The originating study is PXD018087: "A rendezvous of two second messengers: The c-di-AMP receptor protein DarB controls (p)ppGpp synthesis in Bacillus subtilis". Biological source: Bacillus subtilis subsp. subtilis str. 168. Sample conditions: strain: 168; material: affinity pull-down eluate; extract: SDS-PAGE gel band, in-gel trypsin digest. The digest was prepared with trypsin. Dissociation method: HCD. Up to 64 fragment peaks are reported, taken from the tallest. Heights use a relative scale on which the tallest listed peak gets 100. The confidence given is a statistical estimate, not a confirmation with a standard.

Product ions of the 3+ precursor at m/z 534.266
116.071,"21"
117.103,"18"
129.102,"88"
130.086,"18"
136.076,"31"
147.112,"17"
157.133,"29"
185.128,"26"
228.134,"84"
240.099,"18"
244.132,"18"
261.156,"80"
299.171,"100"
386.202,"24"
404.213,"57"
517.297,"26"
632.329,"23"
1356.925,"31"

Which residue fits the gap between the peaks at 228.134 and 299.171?
The interval measures 71.037 and matches alanine (A), residue mass 71.037.

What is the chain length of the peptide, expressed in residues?
Residues: 14.

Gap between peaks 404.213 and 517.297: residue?
A gap of 113.084 fits leucine or isoleucine (L/I), residue mass 113.084.

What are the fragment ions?
- y1 +K, 147.112
- y2 +N, 261.156
- y3 +E[Methyl], 404.213
- y4 +L, 517.297
- y5 +D, 632.329
- b2 +VQ, 228.134
- b3 +A, 299.171
- y1-18, 129.102
- y1-17, 130.086
- y2-17, 244.132
- y3-18, 386.202
- int AL-28, 157.133
- int AL, 185.128

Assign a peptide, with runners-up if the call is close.
VQALEEANNDLE[Methyl]NK (90%)

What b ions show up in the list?
b2 and b3.

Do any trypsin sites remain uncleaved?
No missed cleavages.